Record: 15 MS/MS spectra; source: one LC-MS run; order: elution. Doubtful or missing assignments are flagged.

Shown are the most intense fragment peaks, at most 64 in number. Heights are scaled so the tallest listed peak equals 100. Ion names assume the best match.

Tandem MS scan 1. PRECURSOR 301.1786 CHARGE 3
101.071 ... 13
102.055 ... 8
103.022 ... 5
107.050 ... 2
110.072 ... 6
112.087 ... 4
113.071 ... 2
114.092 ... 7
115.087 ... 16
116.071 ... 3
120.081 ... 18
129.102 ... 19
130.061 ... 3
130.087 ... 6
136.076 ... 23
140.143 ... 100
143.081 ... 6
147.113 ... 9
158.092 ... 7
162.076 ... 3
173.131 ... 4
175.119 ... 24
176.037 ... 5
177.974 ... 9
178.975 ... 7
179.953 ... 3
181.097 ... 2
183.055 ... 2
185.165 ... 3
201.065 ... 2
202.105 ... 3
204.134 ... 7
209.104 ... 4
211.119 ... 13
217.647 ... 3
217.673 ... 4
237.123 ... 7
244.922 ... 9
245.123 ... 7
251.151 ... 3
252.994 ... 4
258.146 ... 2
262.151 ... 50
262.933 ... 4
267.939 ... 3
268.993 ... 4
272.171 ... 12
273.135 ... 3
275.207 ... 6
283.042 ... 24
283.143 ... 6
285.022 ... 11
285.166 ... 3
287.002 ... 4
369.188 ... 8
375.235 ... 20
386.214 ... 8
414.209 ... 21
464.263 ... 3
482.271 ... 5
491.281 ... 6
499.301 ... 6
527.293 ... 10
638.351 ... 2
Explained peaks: 112.087 (immonium R-NH3) | 158.092 (y1-NH3) | 175.119 (y1) | 211.119 (b2-NH3) | 245.123 (y2-NH3) | 262.151 (y2) | 375.235 (y3) | 386.214 (a3) | 414.209 (b3) | 499.301 (a4) | 527.293 (b4)
Call: ARE(cam)LISR
ID confidence: 45%
Not ruled out: (cam)-ARELISR (25%)
These differ only in where the modification sits.

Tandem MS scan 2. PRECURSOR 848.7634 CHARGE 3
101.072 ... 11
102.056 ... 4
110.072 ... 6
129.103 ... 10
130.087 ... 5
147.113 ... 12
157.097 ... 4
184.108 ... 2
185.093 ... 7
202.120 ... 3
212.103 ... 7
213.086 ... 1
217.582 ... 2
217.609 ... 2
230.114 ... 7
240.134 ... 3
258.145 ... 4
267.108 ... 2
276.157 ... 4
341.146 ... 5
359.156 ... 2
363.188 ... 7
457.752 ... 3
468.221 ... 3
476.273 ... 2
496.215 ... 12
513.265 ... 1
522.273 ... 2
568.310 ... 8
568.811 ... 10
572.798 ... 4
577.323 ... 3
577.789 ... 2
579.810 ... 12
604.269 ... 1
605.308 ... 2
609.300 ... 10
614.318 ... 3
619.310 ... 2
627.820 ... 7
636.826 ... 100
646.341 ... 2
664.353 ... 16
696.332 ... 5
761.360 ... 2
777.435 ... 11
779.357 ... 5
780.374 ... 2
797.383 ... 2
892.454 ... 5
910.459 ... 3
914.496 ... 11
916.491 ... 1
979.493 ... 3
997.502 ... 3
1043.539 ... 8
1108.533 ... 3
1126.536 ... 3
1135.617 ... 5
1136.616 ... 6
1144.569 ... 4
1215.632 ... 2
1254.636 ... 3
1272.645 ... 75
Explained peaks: none made
Call: unassigned

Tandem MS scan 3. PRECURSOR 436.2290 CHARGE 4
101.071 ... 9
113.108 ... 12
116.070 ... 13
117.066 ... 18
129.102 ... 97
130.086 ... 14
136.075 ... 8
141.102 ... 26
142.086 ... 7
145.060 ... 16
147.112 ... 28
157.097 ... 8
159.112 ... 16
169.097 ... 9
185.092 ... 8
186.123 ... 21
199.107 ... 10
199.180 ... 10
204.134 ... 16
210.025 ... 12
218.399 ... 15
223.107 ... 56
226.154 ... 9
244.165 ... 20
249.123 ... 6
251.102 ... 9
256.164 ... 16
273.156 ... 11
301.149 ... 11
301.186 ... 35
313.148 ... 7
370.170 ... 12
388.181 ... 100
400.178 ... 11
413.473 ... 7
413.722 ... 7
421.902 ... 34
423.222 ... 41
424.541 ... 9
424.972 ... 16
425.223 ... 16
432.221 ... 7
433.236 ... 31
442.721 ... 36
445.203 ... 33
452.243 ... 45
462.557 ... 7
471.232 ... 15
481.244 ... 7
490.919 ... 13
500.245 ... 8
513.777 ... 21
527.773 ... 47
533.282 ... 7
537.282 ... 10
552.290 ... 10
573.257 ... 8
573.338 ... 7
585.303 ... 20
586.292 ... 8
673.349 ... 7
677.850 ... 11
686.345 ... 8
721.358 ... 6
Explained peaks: 117.066 (a2) | 129.102 (y1-H2O) | 130.086 (y1-NH3) | 145.060 (b2) | 147.112 (y1) | 226.154 (y2-H2O) | 244.165 (y2) | 273.156 (b3) | 301.149 (internal GKD) | 370.170 (b4-H2O) | 388.181 (b4) | 452.243 (y11+++) | 462.557 (b12+++) | 500.245 (b13+++) | 533.282 (y13+++) | 552.290 (y14+++)
Call: SGKDPDRFRPD(cam)GLPK
ID confidence: 20%
Not ruled out: SGKDPD(cam)RFRPDGLPK (20%); SGK(cam)DPDRFRPDGLPK (15%); SGKD(cam)PDRFRPDGLPK (10%)
These differ only in where the modification sits.

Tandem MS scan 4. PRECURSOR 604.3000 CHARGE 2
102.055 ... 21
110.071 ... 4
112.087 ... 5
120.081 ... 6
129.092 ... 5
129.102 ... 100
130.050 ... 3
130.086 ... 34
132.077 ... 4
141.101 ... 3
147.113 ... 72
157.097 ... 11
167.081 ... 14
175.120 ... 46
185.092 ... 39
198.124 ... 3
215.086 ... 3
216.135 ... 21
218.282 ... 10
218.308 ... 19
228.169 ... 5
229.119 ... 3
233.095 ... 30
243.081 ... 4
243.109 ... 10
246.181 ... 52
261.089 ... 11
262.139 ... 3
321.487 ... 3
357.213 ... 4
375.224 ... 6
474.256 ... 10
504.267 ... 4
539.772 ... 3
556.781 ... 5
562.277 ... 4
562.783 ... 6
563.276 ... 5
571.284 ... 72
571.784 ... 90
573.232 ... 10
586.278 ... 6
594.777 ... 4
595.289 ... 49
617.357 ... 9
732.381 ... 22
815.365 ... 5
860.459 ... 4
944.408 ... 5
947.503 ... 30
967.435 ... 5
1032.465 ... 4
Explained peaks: 102.055 (a1) | 129.102 (y1-H2O) | 130.086 (y1-NH3) | 147.113 (y1) | 198.124 (internal SK-H2O) | 216.135 (internal SK) | 228.169 (y2-H2O) | 229.119 (internal DL) | 233.095 (a2) | 243.081 (b2-H2O) | 246.181 (y2) | 261.089 (b2) | 357.213 (y3-H2O) | 375.224 (y3) | 474.256 (y8++) | 504.267 (y4) | 539.772 (y9++) | 573.232 (b5-H2O) | 595.289 (p-H2O++) | 617.357 (y5) | 732.381 (y6) | 815.365 (b7-H2O) | 860.459 (y7) | 944.408 (b8-H2O) | 947.503 (y8)
Call: EMSKDLEEVK
ID confidence: 99%
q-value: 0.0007
Species: Homo sapiens

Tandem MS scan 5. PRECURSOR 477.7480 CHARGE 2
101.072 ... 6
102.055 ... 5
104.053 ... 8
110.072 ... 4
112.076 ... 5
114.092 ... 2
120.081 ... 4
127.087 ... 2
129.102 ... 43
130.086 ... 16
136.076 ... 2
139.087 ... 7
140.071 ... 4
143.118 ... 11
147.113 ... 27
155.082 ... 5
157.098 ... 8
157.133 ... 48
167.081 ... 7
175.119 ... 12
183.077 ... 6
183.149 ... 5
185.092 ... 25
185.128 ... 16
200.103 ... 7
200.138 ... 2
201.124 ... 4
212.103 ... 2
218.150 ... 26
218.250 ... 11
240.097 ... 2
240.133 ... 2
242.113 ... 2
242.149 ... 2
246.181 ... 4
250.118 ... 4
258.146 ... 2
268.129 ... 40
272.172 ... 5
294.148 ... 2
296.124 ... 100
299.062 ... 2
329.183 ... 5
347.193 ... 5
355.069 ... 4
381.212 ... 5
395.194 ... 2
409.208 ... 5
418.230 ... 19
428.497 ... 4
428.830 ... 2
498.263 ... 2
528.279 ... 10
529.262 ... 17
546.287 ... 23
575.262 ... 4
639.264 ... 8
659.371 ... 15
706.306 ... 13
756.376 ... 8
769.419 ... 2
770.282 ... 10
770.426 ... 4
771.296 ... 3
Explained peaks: 101.072 (immonium Q) | 102.055 (immonium E) | 129.102 (y1-H2O) | 130.086 (y1-NH3) | 147.113 (y1) | 157.098 (a2) | 167.081 (b2-H2O) | 185.092 (b2) | 200.103 (internal QA) | 200.138 (y2-H2O) | 201.124 (y2-NH3) | 218.150 (y2) | 242.149 (internal LQ) | 268.129 (a3) | 296.124 (b3) | 329.183 (y3-H2O) | 347.193 (y3) | 381.212 (a4) | 409.208 (b4) | 418.230 (y4) | 528.279 (y5-H2O) | 529.262 (y5-NH3) | 546.287 (y5) | 659.371 (y6)
Call: SPE(-h2o)LQAEAK
ID confidence: 85%
Not ruled out: S(-h2o)PELQAEAK (5%)
These differ only in where the modification sits.
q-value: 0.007
Species: Homo sapiens

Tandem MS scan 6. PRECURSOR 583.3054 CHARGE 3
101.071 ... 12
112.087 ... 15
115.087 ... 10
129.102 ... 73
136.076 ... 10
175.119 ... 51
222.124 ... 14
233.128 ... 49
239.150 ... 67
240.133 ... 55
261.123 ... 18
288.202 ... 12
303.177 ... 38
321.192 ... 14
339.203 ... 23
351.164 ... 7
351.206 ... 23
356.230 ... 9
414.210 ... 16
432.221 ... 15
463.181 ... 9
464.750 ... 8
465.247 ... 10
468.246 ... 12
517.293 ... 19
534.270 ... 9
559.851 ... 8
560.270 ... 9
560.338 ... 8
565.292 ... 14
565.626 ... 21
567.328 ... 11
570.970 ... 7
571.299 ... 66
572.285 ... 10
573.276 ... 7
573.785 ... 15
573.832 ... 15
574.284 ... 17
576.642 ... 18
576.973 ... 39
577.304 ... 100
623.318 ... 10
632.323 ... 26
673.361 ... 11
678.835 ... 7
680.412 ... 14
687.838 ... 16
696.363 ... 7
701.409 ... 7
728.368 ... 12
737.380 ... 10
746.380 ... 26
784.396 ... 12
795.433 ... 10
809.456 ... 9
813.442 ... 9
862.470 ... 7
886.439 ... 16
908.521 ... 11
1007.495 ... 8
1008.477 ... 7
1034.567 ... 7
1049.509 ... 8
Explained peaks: 101.071 (a1) | 112.087 (immonium R-NH3) | 175.119 (y1) | 239.150 (b2-H2O) | 240.133 (b2-NH3) | 303.177 (y3) | 339.203 (b3-NH3) | 356.230 (b3) | 414.210 (y4-H2O) | 432.221 (y4) | 464.750 (b8-H2O++) | 465.247 (b8-NH3++) | 567.328 (internal PLRAE) | 577.304 (p-H2O+++) | 673.361 (y6) | 680.412 (internal PLRAEL) | 687.838 (y12-H2O++) | 737.380 (y13-H2O++) | 746.380 (y13++) | 784.396 (y7-H2O)
Call: QKVEPLRAELQEGAR + an aluminium ion in place of three protons (+23.958 Da) (site open)
ID confidence: 90%
Species: Homo sapiens

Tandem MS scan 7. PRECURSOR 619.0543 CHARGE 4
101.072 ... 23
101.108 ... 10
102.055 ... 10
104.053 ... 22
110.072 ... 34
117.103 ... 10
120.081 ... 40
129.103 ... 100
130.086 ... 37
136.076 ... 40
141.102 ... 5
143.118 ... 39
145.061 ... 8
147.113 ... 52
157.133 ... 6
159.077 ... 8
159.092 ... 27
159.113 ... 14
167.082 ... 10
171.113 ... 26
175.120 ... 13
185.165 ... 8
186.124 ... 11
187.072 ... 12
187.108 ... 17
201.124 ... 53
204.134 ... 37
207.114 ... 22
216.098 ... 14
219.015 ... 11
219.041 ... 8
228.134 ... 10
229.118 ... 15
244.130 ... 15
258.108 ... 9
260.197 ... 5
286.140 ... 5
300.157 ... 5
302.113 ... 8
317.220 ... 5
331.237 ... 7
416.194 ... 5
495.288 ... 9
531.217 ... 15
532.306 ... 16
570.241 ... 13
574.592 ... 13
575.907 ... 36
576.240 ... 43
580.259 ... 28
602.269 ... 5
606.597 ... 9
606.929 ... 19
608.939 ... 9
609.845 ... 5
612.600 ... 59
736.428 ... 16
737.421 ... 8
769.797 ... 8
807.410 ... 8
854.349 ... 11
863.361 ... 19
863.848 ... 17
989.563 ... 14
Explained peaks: 101.072 (immonium Q) | 101.108 (immonium K) | 102.055 (immonium E) | 104.053 (immonium M) | 110.072 (immonium H) | 120.081 (immonium F) | 129.103 (y1-H2O) | 130.086 (y1-NH3) | 145.061 (b2) | 147.113 (y1) | 244.130 (b3) | 260.197 (y2) | 331.237 (y3)
Call: SGVQMNTNFFHESGLEAH(cam)VALK
ID confidence: 15%
Not ruled out: SGVQMNTNFFH(cam)ESGLEAHVALK (10%); SGVQMNTNFFHESGLE(cam)AHVALK (5%)
These differ only in where the modification sits.

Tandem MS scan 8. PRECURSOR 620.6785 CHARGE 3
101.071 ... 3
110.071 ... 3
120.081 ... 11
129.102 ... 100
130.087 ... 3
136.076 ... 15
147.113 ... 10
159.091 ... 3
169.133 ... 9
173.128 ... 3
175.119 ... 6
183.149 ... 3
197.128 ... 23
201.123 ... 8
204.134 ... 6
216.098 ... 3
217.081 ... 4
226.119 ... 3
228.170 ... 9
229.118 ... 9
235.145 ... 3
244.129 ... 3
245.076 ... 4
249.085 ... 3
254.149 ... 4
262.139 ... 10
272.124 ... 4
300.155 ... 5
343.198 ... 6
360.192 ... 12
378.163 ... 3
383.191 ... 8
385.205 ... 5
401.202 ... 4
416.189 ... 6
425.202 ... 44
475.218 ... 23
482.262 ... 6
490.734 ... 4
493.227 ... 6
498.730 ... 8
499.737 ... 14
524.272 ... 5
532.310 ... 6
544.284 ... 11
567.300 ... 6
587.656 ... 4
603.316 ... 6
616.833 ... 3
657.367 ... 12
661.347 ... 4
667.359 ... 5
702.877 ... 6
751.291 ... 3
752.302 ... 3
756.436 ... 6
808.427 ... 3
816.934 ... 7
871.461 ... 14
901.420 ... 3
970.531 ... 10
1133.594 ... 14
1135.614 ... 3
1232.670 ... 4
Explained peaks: 136.076 (immonium Y) | 175.119 (y1) | 228.170 (b2) | 300.155 (internal DLA) | 343.198 (b3) | 378.163 (internal YVD) | 401.202 (internal DLAT) | 416.189 (y4) | 544.284 (y5) | 567.300 (y10++) | 587.656 (y16+++) | 616.833 (y11++) | 657.367 (y6) | 667.359 (y12++) | 702.877 (y13++) | 756.436 (y7) | 808.427 (y15-NH3++) | 816.934 (y15++) | 871.461 (y8) | 970.531 (y9) | 1133.594 (y10) | 1232.670 (y11)
Call: VKDLATVYVDVLKD(-h2o)SGR
ID confidence: 65%
Not ruled out: VKDLATVYVDVLKDS(-h2o)GR (25%)
These differ only in where the modification sits.
Species: Homo sapiens

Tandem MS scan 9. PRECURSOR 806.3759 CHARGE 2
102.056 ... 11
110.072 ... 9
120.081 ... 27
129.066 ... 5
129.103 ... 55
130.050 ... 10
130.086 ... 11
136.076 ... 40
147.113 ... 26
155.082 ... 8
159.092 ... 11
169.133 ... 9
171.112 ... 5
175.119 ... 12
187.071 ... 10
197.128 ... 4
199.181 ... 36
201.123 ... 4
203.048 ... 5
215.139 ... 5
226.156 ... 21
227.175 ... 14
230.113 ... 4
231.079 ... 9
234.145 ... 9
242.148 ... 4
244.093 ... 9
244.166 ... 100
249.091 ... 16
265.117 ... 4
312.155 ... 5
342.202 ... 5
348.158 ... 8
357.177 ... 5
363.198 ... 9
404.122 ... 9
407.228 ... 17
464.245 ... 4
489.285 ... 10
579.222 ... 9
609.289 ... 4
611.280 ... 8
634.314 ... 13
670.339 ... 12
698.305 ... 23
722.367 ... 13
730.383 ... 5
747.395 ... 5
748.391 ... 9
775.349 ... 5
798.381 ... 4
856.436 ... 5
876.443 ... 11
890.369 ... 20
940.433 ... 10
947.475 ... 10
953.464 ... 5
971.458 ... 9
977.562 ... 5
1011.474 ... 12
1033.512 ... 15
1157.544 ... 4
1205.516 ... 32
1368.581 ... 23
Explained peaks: 120.081 (immonium F) | 129.103 (y1-H2O) | 130.086 (y1-NH3) | 136.076 (immonium Y) | 147.113 (y1) | 169.133 (internal PV-CO) | 197.128 (internal PV) | 201.123 (internal LS) | 226.156 (y2-H2O) | 231.079 (b2-H2O) | 244.166 (y2) | 249.091 (b2) | 312.155 (internal PVD) | 407.228 (y3) | 579.222 (b5) | 609.289 (y5) | 722.367 (y6) | 775.349 (b7) | 890.369 (b8) | 1033.512 (y9) | 1205.516 (b11) | 1368.581 (b12)
Call: M(ox)TS(-h2o)NFPVDLSDYPK
ID confidence: 75%
Not ruled out: M(ox)T(-h2o)SNFPVDLSDYPK (5%)
These differ only in where the modification sits.
Species: Homo sapiens

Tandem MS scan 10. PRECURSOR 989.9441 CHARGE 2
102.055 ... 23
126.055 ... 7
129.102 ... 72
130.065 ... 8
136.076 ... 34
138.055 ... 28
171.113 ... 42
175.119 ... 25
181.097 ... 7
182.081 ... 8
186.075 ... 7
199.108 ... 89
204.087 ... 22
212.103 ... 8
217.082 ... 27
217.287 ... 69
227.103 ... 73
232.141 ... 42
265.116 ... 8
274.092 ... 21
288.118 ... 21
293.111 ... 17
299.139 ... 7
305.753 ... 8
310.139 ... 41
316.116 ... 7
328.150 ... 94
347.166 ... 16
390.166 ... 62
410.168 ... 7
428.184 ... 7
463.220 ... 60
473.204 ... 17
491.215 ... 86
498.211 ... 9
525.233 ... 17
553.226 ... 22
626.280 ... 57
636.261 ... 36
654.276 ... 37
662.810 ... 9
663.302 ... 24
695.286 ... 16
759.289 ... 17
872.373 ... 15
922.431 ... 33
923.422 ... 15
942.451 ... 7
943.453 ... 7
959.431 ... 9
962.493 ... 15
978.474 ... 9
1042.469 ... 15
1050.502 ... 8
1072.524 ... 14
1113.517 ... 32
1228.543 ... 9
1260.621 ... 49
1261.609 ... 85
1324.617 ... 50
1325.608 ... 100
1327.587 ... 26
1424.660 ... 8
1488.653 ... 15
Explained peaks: 102.055 (immonium E) | 136.076 (immonium Y) | 171.113 (a2) | 175.119 (y1) | 181.097 (b2-H2O) | 199.108 (b2) | 227.103 (internal PE) | 265.116 (internal EY-CO) | 293.111 (internal EY) | 310.139 (b3-H2O) | 328.150 (b3) | 390.166 (internal PEY) | 463.220 (a4) | 473.204 (b4-H2O) | 491.215 (b4) | 498.211 (y3) | 553.226 (internal PEYY) | 626.280 (a5) | 636.261 (b5-H2O) | 654.276 (b5) | 663.302 (y11++) | 759.289 (y5) | 872.373 (y6) | 1113.517 (y9) | 1228.543 (y10) | 1325.608 (y11) | 1424.660 (y12-CH4SO) | 1488.653 (y12)
Call: TPEYYPN(deam)AGLIM(ox)NYC(cam)R
ID confidence: 80%
Not ruled out: TPEYYPNAGLIM(ox)NYC(cam)R via the M+1 peak (10%)
Deamidation and a 13C precursor both add about 1 Da.
Species: Homo sapiens

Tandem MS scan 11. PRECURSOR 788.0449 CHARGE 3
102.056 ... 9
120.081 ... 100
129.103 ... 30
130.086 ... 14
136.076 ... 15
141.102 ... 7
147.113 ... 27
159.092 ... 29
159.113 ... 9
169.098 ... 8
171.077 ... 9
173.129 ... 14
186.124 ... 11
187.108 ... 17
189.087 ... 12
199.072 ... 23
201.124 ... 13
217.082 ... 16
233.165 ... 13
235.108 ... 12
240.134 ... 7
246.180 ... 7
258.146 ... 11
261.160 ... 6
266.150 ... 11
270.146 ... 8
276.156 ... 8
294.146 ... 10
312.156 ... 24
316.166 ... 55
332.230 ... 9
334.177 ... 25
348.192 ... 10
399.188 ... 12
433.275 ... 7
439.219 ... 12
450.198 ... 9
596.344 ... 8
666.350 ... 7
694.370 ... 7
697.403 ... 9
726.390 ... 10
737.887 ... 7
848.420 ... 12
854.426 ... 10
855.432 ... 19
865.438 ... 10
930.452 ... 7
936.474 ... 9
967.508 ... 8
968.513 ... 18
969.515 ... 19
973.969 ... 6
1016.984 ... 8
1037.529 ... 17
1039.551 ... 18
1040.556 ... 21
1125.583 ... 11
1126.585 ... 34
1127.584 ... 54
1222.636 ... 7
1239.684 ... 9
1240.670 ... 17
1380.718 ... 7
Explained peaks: 102.056 (a1) | 129.103 (y1-H2O) | 130.086 (y1-NH3) | 136.076 (immonium Y) | 147.113 (y1) | 159.092 (immonium W) | 189.087 (a2) | 199.072 (b2-H2O) | 217.082 (b2) | 258.146 (y2-H2O) | 276.156 (y2) | 312.156 (b3-H2O) | 399.188 (b4-H2O) | 439.219 (y3) | 666.350 (y5) | 848.420 (y14++) | 865.438 (y7) | 936.474 (y8) | 1016.984 (y17++) | 1037.529 (y9) | 1222.636 (y10) | 1380.718 (y12)
Call: ESLSSYWESAK(cam)TAAQNLYEK
ID confidence: 90%
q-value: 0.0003
Species: Homo sapiens

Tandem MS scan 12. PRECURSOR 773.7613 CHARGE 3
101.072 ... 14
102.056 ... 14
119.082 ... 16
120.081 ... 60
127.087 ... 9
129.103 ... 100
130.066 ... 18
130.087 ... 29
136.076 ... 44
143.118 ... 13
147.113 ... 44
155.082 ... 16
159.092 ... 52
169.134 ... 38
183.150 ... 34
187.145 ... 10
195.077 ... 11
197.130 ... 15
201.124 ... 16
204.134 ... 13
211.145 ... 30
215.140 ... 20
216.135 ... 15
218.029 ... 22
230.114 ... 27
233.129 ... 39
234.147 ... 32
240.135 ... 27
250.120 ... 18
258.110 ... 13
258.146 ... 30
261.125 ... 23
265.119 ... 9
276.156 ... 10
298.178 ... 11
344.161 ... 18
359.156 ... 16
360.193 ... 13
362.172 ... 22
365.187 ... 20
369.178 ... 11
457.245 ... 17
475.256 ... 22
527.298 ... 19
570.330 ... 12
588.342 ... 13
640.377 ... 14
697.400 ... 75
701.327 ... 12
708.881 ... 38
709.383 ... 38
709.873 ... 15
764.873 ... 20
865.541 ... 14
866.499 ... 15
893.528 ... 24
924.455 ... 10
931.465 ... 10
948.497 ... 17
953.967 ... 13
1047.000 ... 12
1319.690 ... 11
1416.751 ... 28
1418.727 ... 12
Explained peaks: 102.056 (immonium E) | 120.081 (immonium F) | 129.103 (y1-H2O) | 130.087 (y1-NH3) | 136.076 (immonium Y) | 147.113 (y1) | 159.092 (immonium W) | 183.150 (a2) | 211.145 (b2) | 258.146 (y2-H2O) | 276.156 (y2) | 344.161 (internal PYT-H2O) | 362.172 (internal PYT) | 457.245 (b4-H2O) | 475.256 (b4) | 570.330 (b5-H2O) | 588.342 (b5) | 708.881 (y11++) | 709.383 (y11++ 13C) | 924.455 (y7) | 1319.690 (y10) | 1416.751 (y11)
Call: LPYTIITTPPLK(cam)DFSLWEK
ID confidence: 35%

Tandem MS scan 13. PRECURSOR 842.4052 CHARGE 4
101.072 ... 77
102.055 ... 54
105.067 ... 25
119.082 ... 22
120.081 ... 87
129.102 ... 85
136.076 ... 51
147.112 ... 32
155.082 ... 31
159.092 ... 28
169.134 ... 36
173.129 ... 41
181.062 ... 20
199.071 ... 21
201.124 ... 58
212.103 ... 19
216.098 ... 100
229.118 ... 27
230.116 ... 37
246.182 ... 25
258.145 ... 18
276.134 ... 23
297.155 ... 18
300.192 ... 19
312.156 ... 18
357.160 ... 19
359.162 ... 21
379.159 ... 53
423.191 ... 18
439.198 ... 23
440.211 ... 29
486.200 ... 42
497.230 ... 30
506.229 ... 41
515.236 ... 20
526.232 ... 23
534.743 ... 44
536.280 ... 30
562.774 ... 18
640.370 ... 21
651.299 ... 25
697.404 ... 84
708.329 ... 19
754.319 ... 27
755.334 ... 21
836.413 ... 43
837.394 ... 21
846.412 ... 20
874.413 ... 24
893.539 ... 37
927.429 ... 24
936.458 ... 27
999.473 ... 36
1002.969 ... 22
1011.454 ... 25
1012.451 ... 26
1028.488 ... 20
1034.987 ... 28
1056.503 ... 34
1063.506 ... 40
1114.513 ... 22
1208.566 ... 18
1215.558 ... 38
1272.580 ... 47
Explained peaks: none made
Call: none found

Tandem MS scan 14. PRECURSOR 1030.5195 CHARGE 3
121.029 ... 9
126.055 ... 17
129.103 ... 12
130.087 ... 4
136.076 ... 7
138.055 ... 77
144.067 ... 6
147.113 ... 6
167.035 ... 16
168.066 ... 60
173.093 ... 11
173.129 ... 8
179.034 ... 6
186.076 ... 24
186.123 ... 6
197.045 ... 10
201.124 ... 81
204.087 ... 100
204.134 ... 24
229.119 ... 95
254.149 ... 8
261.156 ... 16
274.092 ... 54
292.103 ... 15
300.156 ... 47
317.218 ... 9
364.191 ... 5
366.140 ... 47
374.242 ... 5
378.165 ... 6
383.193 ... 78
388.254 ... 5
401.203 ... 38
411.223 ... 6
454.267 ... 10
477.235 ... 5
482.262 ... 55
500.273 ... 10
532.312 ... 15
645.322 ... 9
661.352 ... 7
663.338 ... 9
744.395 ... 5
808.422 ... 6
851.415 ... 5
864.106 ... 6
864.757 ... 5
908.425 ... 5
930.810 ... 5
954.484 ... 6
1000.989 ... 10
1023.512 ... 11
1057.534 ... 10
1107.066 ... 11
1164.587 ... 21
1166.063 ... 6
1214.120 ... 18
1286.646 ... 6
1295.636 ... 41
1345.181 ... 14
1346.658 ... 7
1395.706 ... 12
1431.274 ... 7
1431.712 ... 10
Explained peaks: 129.103 (y1-H2O) | 130.087 (y1-NH3) | 136.076 (immonium Y) | 147.113 (y1) | 173.093 (internal AT) | 186.123 (y2-H2O) | 201.124 (a2) | 204.134 (y2) | 229.119 (b2) | 300.156 (b3) | 317.218 (y3) | 378.165 (internal YVD) | 383.193 (b4-H2O) | 388.254 (y4) | 401.203 (b4) | 477.235 (internal VYVD) | 482.262 (b5-H2O) | 500.273 (b5) | 532.312 (y6) | 645.322 (b6-H2O) | 661.352 (y7) | 663.338 (b6) | 744.395 (b7-H2O) | 808.422 (y8) | 908.425 (y17++) | 930.810 (y25+++) | 954.484 (y26+++) | 1000.989 (y18++) | 1023.512 (y10) | 1057.534 (y19++) | 1107.066 (y20++) | 1164.587 (y21++) | 1214.120 (y22++) | 1286.646 (y23-H2O++) | 1295.636 (y23++) | 1345.181 (y24++) | 1395.706 (y25++)
Call: DLATVYVDVLK(cam)DSGRDYVSQFEGSALGK
ID confidence: 50%
Not ruled out: DLATVYVDVLKD(cam)SGRDYVSQFEGSALGK (10%); DLATVYVDVLKDSGRD(cam)YVSQFEGSALGK (10%)
These differ only in where the modification sits.

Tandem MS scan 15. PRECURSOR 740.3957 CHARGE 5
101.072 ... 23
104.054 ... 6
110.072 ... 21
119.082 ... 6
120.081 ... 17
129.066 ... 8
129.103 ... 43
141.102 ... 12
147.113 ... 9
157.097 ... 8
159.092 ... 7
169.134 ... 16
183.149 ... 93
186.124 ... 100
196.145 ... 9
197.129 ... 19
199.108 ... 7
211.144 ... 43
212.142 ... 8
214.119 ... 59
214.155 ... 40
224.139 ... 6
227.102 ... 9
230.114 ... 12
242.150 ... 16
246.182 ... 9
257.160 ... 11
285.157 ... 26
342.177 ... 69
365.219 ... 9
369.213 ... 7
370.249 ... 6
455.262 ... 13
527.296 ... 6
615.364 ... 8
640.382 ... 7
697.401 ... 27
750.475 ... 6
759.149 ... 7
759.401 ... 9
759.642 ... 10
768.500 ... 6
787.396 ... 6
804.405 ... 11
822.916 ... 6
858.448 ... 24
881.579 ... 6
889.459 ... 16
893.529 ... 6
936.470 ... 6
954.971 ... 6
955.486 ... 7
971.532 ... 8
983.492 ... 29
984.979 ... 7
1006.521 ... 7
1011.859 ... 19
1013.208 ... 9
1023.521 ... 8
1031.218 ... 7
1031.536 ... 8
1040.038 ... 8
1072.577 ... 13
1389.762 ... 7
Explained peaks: 101.072 (immonium Q) | 110.072 (immonium H) | 120.081 (immonium F) | 129.103 (y1-H2O) | 147.113 (y1) | 186.124 (a2) | 214.119 (b2) | 242.150 (internal IGA) | 285.157 (internal GIN) | 342.177 (b3) | 365.219 (y3) | 455.262 (b4) | 615.364 (y5) | 858.448 (y8) | 971.532 (y9) | 1011.859 (y28+++) | 1072.577 (y10) | 1389.762 (y13)
Call: (cam)-GVQIPLPEGINFVHEVVTNHAGFLTIGADLHFAK
ID confidence: 40%

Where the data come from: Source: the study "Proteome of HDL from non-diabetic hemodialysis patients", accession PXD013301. In terms of species, the sample is from Homo sapiens. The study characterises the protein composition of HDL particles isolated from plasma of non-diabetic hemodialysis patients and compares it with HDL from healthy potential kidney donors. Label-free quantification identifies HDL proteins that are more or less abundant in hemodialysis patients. The protease here was trypsin. Instrument for these spectra: Q Exactive.